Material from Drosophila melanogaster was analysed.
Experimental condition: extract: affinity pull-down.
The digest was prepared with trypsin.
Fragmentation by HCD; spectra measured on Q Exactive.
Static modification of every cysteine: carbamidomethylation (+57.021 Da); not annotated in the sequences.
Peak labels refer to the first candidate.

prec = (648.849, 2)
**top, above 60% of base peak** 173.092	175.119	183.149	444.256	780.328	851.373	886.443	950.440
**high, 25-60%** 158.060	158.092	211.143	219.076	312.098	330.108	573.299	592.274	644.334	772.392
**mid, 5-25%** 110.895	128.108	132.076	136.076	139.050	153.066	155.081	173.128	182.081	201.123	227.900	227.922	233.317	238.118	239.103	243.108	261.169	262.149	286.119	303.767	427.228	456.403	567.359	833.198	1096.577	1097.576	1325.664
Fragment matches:
y1	175.119
y4	444.256
y5	573.299
y6	644.334
y7	772.392
y8	886.443
y10	1096.577
b2	201.123
y1-NH3	158.092
y4-NH3	427.228
a2	173.128
y10 isotope	1097.576
ID: VTPLNQAEPATR, 99%
PTMs: none
Elemental formula: C55H93N17O19
Monoisotopic mass: 1295.6834 Da
Explained intensity: 34%
Bond coverage: 7 of 11
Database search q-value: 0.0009